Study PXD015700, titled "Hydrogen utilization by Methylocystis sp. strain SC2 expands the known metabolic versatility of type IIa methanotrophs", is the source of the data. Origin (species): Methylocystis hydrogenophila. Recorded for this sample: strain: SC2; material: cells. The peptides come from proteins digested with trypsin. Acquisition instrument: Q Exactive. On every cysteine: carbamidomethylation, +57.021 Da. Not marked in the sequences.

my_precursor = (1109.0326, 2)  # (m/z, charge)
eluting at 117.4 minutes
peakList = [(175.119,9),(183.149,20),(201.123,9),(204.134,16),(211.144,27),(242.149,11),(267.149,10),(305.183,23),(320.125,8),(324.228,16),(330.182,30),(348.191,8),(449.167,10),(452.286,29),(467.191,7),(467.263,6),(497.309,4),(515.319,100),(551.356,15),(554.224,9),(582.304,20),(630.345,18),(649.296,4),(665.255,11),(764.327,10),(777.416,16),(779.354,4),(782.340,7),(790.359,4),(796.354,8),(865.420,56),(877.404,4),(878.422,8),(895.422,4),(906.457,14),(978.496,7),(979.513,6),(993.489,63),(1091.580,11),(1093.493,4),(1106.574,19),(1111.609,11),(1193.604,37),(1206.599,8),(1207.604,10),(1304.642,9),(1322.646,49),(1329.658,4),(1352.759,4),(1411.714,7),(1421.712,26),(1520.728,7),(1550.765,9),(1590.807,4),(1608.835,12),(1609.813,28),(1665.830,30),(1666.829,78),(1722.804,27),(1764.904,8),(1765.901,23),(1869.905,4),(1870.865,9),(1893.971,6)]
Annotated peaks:
y2	204.134
y3	305.183
y5	515.319
y6	630.345
y7	777.416
y8	906.457
y9	993.489
y10	1106.574
y11	1193.604
y12	1322.646
y13	1421.712
y14	1550.765
y16	1722.804
b2	201.123
b3	348.191
b7	796.354
b8	895.422
y5-H2O	497.309
y12-H2O	1304.642
b3-H2O	330.182
b6-H2O	649.296
b8-H2O	877.404
b10-H2O	1093.493
internal-PL-CO	183.149
internal-PL	211.144
internal-FGD	320.125
internal-FGDE	449.167
internal-FFGD	467.191
Best candidate: ISFFGDEVESISEFDPLTGK 99%
PTMs: none
Elemental formula: C101H149N21O35
Matched intensity: 53%
Backbone bonds with an ion: 15 of 19
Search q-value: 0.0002
Residues the ladder does not order: I1-S2, G5-D6, P16-L17, G19-K20